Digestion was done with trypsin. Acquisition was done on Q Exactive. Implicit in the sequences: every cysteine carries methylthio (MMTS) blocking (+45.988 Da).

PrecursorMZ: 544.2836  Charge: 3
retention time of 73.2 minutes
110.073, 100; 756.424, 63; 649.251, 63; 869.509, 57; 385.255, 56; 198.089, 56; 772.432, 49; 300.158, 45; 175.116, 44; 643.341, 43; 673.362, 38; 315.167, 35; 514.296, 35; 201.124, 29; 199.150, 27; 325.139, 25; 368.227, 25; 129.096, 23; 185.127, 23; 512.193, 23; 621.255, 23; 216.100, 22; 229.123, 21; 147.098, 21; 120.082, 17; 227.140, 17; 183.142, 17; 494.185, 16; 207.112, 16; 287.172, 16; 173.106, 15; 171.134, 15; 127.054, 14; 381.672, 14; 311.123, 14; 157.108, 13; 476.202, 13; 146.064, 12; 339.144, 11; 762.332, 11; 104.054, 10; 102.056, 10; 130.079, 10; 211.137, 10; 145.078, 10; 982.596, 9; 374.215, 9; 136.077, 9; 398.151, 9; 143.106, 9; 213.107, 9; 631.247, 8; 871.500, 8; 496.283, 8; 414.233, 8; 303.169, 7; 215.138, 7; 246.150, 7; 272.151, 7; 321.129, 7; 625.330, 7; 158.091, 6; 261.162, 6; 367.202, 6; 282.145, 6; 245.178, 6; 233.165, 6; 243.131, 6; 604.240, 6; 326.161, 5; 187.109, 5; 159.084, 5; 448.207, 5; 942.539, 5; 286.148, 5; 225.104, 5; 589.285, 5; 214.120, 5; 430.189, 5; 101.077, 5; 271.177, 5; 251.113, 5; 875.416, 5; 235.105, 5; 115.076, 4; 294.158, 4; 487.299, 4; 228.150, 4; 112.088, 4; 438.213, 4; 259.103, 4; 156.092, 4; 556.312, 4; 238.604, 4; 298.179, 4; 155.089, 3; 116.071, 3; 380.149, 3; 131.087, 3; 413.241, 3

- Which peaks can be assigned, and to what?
  175.116,y1 +R
385.255,y3 +PI
514.296,y4 +E
643.341,y5 +E
756.424,y6 +L
869.509,y7 +L
982.596,y8 +L
398.151,b3 +[+42.0106]-MHS
512.193,b4 +N
649.251,b5 +H
762.332,b6 +L
381.672,b6^2
875.416,b7 +L
438.213,b7^2
157.108,y1-H2O
158.091,y1-NH3
271.177,y2-NH3
368.227,y3-NH3
496.283,y4-H2O
625.330,y5-H2O
494.185,b4-H2O
631.247,b5-H2O
146.064,a1
621.255,a5
215.138,internal LE-CO
243.131,internal LE
321.129,internal HSN-H2O
339.144,internal HSN
476.202,internal HSNH
102.056,E immonium
104.054,M immonium
110.073,H immonium
112.088,R-NH3 immonium

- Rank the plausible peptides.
  [+42.0106]-MHSNHLLLEEPIR (very high)

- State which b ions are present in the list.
  b3, b4, b5, b6 and b7.

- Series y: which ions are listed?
  y1, y3, y4, y5, y6, y7 and y8.